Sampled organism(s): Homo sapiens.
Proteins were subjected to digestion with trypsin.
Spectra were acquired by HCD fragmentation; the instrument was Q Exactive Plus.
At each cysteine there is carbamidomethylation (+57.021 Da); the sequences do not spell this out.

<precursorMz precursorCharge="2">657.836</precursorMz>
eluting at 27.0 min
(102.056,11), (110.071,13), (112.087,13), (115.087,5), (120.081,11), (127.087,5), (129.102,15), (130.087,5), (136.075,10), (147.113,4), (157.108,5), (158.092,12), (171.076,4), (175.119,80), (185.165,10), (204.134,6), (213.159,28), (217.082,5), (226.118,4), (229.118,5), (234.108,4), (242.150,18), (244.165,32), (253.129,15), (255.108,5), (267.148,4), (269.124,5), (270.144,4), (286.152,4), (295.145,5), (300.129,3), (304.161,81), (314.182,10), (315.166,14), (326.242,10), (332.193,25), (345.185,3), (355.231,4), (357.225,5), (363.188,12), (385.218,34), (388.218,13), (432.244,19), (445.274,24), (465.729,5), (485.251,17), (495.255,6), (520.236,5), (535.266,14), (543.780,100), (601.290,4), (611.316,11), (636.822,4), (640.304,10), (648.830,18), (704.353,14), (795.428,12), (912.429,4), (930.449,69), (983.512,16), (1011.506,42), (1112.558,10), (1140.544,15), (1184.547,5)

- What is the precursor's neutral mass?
  Take the m/z, subtract 1.00728, multiply what remains by 2, and you get 1313.657 Da.

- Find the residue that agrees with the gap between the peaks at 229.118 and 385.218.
  Taking the difference yields 156.100, in agreement with arginine (R), residue mass 156.101.

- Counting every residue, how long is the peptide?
  The peptide is 11 residues long.

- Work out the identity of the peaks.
  m/z 175.119: y1 +R
m/z 304.161: y2 +E
m/z 520.236: y4 +SE
m/z 704.353: y6 +AI
m/z 930.449: y8 +PE
m/z 465.729: y8^2+
m/z 543.780: y9^2+ +R
m/z 601.290: y10^2+ +D
m/z 229.118: b2 +ID
m/z 385.218: b3 +R
m/z 611.316: b5 +PE
m/z 795.428: b7 +AI
m/z 1011.506: b9 +SE
m/z 1140.544: b10 +E
m/z 157.108: y1-18
m/z 158.092: y1-17
m/z 286.152: y2-18
m/z 912.429: y8-18
m/z 535.266: y9-17^2+
m/z 1184.547: y10-17
m/z 357.225: a3
m/z 983.512: a9
m/z 1112.558: a10
m/z 648.830: precursor-18^2+
m/z 217.082: internal SE
m/z 102.056: imm. E
m/z 112.087: imm. R-17

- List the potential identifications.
  IDRPEAISEER (high)

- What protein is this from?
  Small COPII coat GTPase SAR1B (SAR1B, Q9Y6B6), residues 136 to 146.

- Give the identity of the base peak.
  The ion at m/z 543.780 is y9^2+, corresponding to the last 9 residues (RPEAISEER), charge 2+.